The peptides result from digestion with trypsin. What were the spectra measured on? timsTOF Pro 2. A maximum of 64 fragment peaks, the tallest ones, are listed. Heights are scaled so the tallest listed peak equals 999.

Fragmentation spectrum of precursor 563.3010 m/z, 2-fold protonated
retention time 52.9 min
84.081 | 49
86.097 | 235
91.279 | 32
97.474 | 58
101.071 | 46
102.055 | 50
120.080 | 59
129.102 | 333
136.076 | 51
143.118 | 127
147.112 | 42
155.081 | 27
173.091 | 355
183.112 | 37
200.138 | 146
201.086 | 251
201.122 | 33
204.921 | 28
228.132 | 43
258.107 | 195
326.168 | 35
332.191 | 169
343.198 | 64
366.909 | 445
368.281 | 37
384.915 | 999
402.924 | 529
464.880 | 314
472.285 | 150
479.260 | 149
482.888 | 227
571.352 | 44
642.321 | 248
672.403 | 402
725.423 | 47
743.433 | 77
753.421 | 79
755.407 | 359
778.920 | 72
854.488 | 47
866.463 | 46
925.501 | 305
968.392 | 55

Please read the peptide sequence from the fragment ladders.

Neutral mass 1124.587 Da (precursor m/z 563.3010, 2+).

In the y series, reading runs from the C-terminus and begins at water plus a proton (19.018):
y1 147.112: +128.094 = K
y3 332.191: +185.079 = a gap that may be A + N, or G + Q (this step gives no order)
y4 479.260: +147.069 = F
y5 642.321: +163.061 = Y
y6 755.407: +113.086 = L/I
y8 925.501: +170.094 = a gap that may be A + V, or G + L/I (this step gives no order)
Whole peptide (MH+) minus the last y ion: 200.09 = a gap that may be A + E (this step gives no order)

b ladder, starting at 1.007 for a proton, read from the N-terminus:
b2 201.086: +200.079 = a gap that may be A + E (this step gives no order)
b3 258.107: +57.021 = G

Given the precursor mass, the b ion at 258.107 and the y ion at 755.407 break bonds that are 113.09 apart: L/I

That gives [200.079]GLLYF[185.079]K; these steps do not settle the rest. L is written for L/I.

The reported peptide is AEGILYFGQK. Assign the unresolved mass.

200.079 Da is AE, whose residues add up to 200.080.
185.079 Da is GQ, whose residues add up to 185.080.
Total: 1124.587 Da calculated, 1124.587 Da from the precursor.

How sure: secure, 99%
Annotation: y6+ at 755.407, a2+ at 173.091, y1-H2O+ at 129.102, y8+ at 925.501, b2+ at 201.086, y5+ at 642.321, immonium L/I at 86.097, b3+ at 258.107, y3+ at 332.191, y4+ at 479.260, immonium F at 120.080, immonium Y at 136.076, immonium E at 102.055, immonium K-NH3 at 84.081, immonium Q at 101.071, y1+ at 147.112